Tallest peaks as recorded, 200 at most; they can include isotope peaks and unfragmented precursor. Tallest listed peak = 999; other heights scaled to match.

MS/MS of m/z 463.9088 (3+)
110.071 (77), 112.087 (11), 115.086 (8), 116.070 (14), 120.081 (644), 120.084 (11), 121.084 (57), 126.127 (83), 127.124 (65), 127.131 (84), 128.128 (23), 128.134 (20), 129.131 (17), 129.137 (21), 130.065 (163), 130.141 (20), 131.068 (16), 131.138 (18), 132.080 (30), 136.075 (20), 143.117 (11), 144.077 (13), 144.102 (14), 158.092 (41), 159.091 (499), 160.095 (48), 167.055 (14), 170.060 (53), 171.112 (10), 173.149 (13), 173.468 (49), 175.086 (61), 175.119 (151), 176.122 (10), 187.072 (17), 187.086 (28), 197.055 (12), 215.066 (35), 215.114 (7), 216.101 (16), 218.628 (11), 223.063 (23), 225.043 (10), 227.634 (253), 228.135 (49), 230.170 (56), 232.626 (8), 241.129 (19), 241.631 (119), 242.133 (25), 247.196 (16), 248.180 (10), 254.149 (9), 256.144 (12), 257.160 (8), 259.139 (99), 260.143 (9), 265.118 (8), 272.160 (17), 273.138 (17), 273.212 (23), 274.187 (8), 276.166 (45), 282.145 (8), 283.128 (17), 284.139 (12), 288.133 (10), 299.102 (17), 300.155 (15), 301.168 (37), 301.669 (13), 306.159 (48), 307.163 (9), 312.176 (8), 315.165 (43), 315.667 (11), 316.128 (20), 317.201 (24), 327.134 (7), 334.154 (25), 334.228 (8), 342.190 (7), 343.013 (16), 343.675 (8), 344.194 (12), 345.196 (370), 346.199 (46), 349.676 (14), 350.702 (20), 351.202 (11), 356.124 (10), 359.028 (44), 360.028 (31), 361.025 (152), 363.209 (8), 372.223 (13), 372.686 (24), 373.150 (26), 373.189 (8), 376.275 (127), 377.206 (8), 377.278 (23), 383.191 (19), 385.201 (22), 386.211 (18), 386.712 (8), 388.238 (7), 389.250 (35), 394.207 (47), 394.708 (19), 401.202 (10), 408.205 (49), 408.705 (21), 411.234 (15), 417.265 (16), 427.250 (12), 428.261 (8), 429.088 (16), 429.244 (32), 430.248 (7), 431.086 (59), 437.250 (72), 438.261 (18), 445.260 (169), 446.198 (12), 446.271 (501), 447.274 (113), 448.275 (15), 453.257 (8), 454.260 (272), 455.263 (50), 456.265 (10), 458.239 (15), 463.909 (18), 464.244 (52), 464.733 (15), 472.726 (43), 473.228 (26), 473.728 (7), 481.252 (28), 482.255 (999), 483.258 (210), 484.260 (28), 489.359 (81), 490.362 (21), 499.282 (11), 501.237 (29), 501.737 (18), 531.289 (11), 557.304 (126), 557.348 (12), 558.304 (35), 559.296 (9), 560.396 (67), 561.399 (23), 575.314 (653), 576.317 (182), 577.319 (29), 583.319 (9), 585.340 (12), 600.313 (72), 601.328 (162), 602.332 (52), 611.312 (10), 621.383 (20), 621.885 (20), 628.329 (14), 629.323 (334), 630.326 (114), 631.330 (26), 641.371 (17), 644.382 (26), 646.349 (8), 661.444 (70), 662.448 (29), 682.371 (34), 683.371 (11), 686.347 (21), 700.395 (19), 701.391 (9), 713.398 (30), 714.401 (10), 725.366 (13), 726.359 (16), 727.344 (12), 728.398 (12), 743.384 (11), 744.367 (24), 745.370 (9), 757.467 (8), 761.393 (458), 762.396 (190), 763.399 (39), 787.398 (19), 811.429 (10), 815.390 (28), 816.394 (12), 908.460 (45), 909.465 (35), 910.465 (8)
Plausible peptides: {"[TMT6plex]-DHFWEGLTR": "very high, 99%"}
Modified residues: a TMT 6/10/11-plex tag on the N-terminus | Chemical formula: C61[13C]4H93N16[15N]O17 | Calculated monoisotopic mass: 1388.7040 Da | Explained intensity: 72% | Backbone bonds with an ion: 8 of 8 | Protein: Trehalase (CTHT_0062430, G0SE50) | Stretches of unproven order: none
Annotated peaks:
175.119: y1
276.166: y2
389.250: y3
446.271: y4
575.314: y5
761.393: y6
908.460: y7
345.196: b1
482.255: b2
241.631: b2++
629.323: b3
315.165: b3++
408.205: b4++
472.726: b5++
501.237: b6++
158.092: y1-NH3
259.139: y2-NH3
372.223: y3-NH3
428.261: y4-H2O
429.244: y4-NH3
557.304: y5-H2O
743.384: y6-H2O
744.367: y6-NH3
372.686: y6-NH3++
232.626: b2-H2O++
611.312: b3-H2O
306.159: b3-H2O++
317.201: a1
454.260: a2
601.328: a3
463.909: prec+++
143.117: GL-CO internal
171.112: GL internal
187.072: EG internal
254.149: GLT-H2O internal
272.160: GLT internal
282.145: EGL-H2O internal
288.133: WE-CO internal
300.155: EGL internal
316.128: WE internal
334.154: FW internal
373.150: WEG internal
401.202: EGLT internal
110.071: H immonium
112.087: R-NH3 immonium
120.081: F immonium
159.091: W immonium
230.170: tag ion
126.127: tag reporter
127.124: tag reporter
127.131: tag reporter
128.128: tag reporter
128.134: tag reporter
129.131: tag reporter
129.137: tag reporter
130.141: tag reporter
131.138: tag reporter
121.084: F immonium isotope
160.095: W immonium isotope
176.122: y1 isotope
242.133: b2++ isotope
260.143: y2-NH3 isotope
315.667: b3++ isotope
346.199: b1 isotope
373.189: y6-NH3++ isotope
408.705: b4++ isotope
430.248: y4-NH3 isotope
447.274: y4 isotope
448.275: y4 2nd isotope
455.263: a2 isotope
456.265: a2 2nd isotope
473.228: b5++ isotope
473.728: b5++ 2nd isotope
483.258: b2 isotope
484.260: b2 2nd isotope
501.737: b6++ isotope
558.304: y5-H2O isotope
576.317: y5 isotope
577.319: y5 2nd isotope
602.332: a3 isotope
630.326: b3 isotope
631.330: b3 2nd isotope
745.370: y6-NH3 isotope
762.396: y6 isotope
763.399: y6 2nd isotope
909.465: y7 isotope
910.465: y7 2nd isotope

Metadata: Organism: Thermochaetoides thermophila. Sample details: strain: CGMCC 3.17990; material: mycelium; medium: CCM medium; time: 3 days growth; temperature: 30, 50 and 55 °C mixed in one TMT set; fraction: 3. Protease: trypsin. MS instrument: Q Exactive Plus | fragmentation: HCD.